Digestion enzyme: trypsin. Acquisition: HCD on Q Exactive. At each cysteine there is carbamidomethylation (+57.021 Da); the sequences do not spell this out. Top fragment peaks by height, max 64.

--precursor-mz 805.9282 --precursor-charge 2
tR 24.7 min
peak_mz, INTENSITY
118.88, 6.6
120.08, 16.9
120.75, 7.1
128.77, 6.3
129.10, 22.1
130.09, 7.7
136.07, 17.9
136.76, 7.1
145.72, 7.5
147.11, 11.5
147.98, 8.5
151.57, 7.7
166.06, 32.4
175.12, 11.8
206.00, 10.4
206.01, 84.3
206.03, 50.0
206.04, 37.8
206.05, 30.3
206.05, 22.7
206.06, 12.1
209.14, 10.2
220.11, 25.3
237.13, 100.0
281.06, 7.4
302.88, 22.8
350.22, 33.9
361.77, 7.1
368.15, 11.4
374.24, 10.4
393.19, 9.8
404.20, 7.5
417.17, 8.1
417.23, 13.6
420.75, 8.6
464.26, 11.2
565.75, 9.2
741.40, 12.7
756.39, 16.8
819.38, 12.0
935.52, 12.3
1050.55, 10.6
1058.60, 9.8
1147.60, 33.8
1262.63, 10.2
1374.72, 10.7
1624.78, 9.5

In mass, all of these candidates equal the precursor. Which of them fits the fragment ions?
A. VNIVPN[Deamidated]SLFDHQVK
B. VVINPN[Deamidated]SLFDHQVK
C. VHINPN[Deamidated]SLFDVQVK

C: VHINPN[Deamidated]SLFDVQVK. For the b and y ions, the match counts are 3 for A, 3 for B and 10 for C.

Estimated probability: 0.98
Annotation: 120.08: imm(F), 129.10: y1-H2O, 130.09: y1-NH3, 147.11: y1, 209.14: a2, 237.13: b2, 350.22: b3, 374.24: y3, 464.26: b4, 756.39: y13(2+), 935.52: y8, 1050.55: y9, 1147.60: y10, 1374.72: y12